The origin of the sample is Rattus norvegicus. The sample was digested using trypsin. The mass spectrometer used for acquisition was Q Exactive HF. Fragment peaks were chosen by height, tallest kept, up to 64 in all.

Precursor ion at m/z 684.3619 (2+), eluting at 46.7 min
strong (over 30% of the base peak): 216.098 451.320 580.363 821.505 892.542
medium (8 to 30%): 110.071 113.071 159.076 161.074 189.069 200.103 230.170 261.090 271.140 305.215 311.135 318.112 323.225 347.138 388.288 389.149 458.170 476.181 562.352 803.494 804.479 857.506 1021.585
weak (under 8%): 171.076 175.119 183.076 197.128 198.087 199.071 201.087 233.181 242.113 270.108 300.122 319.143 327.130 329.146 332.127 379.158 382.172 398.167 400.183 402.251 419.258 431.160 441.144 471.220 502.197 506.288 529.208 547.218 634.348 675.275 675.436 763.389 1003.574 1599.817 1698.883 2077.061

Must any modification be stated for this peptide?
Yes, the peptide is modified: a TMTpro tag on K10.

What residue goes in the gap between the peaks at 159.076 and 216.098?
It works out to 57.022, which fits glycine (G) (residue mass 57.021).

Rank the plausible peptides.
1) SAGMEAQLEK(tmtpro) [secure, 99%]

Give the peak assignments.
159.076 [b2]; 161.074 [int GM-CO]; 183.076 [int EA-H2O]; 189.069 [int GM]; 198.087 [b3-H2O]; 200.103 [int AQ]; 201.087 [int EA]; 216.098 [b3]; 261.090 [int ME]; 305.215 [intact tag]; 311.135 [int EAQ-H2O]; 318.112 [int GME]; 319.143 [a4]; 329.146 [int EAQ]; 332.127 [int MEA]; 347.138 [b4]; 389.149 [int AGME]; 451.320 [y1]; 458.170 [b5-H2O]; 476.181 [b5]; 529.208 [b6-H2O]; 547.218 [b6]; 562.352 [y2-H2O]; 580.363 [y2]; 675.275 [b7]; 675.436 [y3-H2O]; 803.494 [y4-H2O]; 804.479 [y4-NH3]; 821.505 [y4]; 892.542 [y5]; 1003.574 [y6-H2O]; 1021.585 [y6]

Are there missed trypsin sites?
Zero.

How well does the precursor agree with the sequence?
Calculated m/z: 684.3616; error: +0.4 ppm.